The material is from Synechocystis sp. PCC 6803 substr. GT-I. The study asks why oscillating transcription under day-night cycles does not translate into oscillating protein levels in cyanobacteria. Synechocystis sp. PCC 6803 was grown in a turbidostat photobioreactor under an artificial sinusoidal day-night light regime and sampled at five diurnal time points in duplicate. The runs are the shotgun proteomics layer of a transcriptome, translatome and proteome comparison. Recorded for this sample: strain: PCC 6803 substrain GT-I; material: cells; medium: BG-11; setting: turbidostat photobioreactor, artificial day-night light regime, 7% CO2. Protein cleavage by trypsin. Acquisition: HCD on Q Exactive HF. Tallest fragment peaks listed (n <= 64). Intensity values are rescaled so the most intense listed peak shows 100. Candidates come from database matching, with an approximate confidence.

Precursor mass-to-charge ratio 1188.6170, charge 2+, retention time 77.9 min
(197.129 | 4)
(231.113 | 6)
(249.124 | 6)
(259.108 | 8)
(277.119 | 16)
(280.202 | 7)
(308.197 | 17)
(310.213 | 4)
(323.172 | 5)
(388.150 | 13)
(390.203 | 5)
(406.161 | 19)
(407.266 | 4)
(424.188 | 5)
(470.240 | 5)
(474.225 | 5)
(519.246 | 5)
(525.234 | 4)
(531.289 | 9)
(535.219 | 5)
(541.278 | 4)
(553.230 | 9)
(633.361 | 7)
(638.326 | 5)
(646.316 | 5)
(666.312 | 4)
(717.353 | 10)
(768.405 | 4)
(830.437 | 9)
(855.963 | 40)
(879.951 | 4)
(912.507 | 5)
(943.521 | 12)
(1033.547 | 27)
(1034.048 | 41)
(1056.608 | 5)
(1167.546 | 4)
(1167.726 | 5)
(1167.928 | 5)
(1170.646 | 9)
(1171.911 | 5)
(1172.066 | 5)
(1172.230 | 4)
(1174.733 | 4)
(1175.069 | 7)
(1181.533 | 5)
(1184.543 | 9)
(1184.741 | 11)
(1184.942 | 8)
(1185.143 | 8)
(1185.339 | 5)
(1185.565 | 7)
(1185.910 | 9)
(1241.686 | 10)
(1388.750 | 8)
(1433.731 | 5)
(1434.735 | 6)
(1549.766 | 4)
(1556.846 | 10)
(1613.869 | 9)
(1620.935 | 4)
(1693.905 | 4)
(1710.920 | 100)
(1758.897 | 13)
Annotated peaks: [(249.124, "a2"), (259.108, "b2-H2O"), (277.119, "b2"), (323.172, "int(PGPA)"), (388.150, "b3-H2O"), (390.203, "int(EFL)"), (406.161, "b3"), (424.188, "int(FEF)"), (470.240, "int(PGPAF)"), (525.234, "a4"), (531.289, "y4"), (535.219, "b4-H2O"), (541.278, "int(PGPAFA)"), (553.230, "b4"), (646.316, "y5"), (666.312, "b5"), (717.353, "y6"), (830.437, "y7"), (855.963, "y16++"), (912.507, "y17++"), (943.521, "y8"), (1056.608, "y9"), (1170.646, "y10"), (1241.686, "y11"), (1388.750, "y12"), (1556.846, "y14"), (1613.869, "y15"), (1693.905, "y16-NH3"), (1710.920, "y16")]
Assignment: EFEFLPGPAFANILLADEINR [0.99]
PTMs: none; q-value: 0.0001; From protein: MoxR protein (moxR, Q55419); Residues: 87-107; Observed mass: 2375.219 Da; Order not shown by the fragments: E1-F2, P8-A9, E18-R21